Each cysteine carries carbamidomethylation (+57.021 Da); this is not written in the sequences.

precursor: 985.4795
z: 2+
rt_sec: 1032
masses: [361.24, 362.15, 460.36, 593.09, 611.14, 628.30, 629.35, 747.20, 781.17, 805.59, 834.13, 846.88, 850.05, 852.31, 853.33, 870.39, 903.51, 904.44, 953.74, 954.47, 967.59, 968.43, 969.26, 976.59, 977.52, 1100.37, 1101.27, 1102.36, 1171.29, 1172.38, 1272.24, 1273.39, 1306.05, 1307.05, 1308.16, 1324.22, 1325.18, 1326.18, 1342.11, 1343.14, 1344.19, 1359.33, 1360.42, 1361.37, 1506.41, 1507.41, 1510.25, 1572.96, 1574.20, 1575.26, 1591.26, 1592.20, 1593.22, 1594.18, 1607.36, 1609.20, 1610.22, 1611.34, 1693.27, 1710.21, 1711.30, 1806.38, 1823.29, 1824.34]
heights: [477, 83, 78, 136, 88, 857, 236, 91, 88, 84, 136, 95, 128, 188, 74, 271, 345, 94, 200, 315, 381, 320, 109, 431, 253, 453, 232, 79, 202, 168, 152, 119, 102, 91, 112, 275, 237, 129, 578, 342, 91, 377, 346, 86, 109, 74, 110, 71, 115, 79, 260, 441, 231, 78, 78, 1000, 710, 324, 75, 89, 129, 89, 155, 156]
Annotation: {"628.30": "y6", "361.24": "y3", "1100.37": "y10 or b10", "976.59": "p-H2O 2+", "1359.33": "y13", "1360.42": "y13 isotope", "870.39": "y8 or b8", "629.35": "y6 isotope", "1171.29": "y11", "852.31": "b8-H2O", "1172.38": "y11 isotope", "593.09": "b5-H2O", "1506.41": "y14", "781.17": "b7-H2O", "611.14": "b5", "362.15": "y3 isotope", "460.36": "y4", "1507.41": "y14 isotope"}
Suggested sequence: FSQTFSTADDNQPAVTIK, secure, 99%
Molecular formula: C86H132N22O31
Error: +0.8 ppm
Source protein: Chaperone protein DnaK (dnaK, B2UBP3)
Position in protein: 423-440
Order not fixed by the main ion series: F1-T4, S6-T7, A8-Q12, P13-A14, T16-K18

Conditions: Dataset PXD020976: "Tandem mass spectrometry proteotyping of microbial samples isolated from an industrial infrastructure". Proteolysis was carried out with trypsin. Acquisition was done on LTQ Orbitrap. Low-resolution MS/MS; allow 0.5 m/z on fragment masses.